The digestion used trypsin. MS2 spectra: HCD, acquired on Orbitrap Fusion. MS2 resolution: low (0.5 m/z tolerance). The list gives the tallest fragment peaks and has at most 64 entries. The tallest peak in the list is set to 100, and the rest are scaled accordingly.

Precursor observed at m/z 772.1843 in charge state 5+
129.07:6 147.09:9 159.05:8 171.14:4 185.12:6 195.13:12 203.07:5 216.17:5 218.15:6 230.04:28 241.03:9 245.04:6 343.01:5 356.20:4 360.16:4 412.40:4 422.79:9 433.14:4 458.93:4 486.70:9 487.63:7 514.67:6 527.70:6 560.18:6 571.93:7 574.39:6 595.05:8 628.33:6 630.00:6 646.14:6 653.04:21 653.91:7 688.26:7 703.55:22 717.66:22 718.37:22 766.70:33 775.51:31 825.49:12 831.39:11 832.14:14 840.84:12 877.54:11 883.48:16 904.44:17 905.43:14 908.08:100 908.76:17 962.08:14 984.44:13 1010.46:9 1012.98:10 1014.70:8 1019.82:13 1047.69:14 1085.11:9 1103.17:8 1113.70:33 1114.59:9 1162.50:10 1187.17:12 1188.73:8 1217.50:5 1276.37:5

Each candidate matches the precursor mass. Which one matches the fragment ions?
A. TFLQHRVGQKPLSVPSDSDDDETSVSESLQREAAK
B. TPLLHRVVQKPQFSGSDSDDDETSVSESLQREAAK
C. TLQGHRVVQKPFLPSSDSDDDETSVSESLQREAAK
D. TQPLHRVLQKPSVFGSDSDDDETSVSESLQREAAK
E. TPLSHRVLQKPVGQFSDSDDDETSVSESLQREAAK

It is D, TQPLHRVLQKPSVFGSDSDDDETSVSESLQREAAK. b and y ions matched to peaks: 14 for A, 17 for B, 16 for C, 19 for D and 15 for E.

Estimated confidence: 0.99
Marked peaks: 147.09 [y1], 218.15 [y2], 574.39 [y5], 653.04 [y12++], 703.55 [y13++], 825.49 [y15++], 984.44 [y18++], 1085.11 [y20++], 1113.70 [y21++], 1187.17 [y22++], 230.04 [b2], 1162.50 [b21++], 775.51 [b21+++], 129.07 [y1-H2O]